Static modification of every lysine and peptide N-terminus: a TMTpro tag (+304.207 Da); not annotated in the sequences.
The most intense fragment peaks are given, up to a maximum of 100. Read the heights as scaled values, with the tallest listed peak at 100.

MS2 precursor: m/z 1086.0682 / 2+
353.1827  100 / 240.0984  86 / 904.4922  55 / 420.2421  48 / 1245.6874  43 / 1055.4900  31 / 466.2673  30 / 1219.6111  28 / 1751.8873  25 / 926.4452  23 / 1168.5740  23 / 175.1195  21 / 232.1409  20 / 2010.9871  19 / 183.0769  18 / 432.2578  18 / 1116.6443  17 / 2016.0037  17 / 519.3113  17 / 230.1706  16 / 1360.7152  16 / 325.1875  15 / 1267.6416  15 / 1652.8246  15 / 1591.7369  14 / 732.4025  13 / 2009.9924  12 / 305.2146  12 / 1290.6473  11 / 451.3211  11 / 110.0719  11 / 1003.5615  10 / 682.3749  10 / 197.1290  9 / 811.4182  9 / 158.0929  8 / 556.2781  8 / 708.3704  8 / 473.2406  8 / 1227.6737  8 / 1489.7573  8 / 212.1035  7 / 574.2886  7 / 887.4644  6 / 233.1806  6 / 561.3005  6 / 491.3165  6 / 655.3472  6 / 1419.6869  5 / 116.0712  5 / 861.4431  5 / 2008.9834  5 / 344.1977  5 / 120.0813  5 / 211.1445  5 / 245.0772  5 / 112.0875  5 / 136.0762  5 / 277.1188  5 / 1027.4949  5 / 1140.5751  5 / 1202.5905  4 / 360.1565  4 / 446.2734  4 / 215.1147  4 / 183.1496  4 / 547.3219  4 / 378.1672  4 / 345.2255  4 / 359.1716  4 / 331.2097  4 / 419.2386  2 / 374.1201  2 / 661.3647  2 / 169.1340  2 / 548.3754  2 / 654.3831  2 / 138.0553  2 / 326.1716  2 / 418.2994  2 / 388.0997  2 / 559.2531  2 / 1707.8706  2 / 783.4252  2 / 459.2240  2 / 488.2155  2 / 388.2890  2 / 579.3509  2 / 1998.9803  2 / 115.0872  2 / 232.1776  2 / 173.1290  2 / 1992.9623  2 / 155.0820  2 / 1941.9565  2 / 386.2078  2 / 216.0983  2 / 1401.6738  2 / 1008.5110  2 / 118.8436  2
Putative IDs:
1. DVYEDELVPVFETVGR | secure
Theoretical neutral mass: 2170.1119 Da | Share of listed intensity explained: 52% | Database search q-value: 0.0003 | Organism: Mus musculus
Annotated peaks: 904.4922 (y8), 420.2421 (b1), 1245.6874 (y11), 1055.4900 (b6), 1751.8873 (y15), 926.4452 (b5), 1168.5740 (b7), 175.1195 (y1), 232.1409 (y2), 432.2578 (y4), 1116.6443 (y10), 519.3113 (b2), 1360.7152 (y12), 1267.6416 (b8), 1652.8246 (y14), 305.2146 (whole tag), 1003.5615 (y9), 682.3749 (b3), 197.1290 (int VP), 811.4182 (b4), 158.0929 (y1-NH3), 708.3704 (y6), 473.2406 (int PVFE), 1227.6737 (y11-H2O), 1489.7573 (y13), 574.2886 (int PVFET), 887.4644 (y8-NH3), 561.3005 (y5), 491.3165 (a2), 344.1977 (int PVF), 120.0813 (immonium F), 245.0772 (int ED), 112.0875 (immonium R-NH3), 136.0762 (immonium Y), 277.1188 (int FE), 1027.4949 (a6), 1140.5751 (a7), 360.1565 (int FET-H2O), 215.1147 (y2-NH3), 378.1672 (int FET), 331.2097 (y3), 374.1201 (int EDE), 169.1340 (int VP-CO), 654.3831 (a3), 783.4252 (a4)

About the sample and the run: This sample is of Mus musculus origin. The study examines how protein solubility changes in mouse liver with age, profiling soluble and insoluble (insolubilome) protein fractions. Liver tissue fractions from mice of different ages were TMT 18-plex labelled, pooled and fractionated, so each run holds all conditions. Liver fractions run on short gels, in-gel trypsin digestion, TMT 18-plex labelling, pooled, basic pH reverse-phase offline fractionation, nano C18 acidic LC-MS/MS (90 min) in data-dependent HCD mode. Sample details: run type: fraction series; material: liver; fraction: 22. The protease here was trypsin. Recorded with HCD fragmentation (instrument: Orbitrap Exploris 480).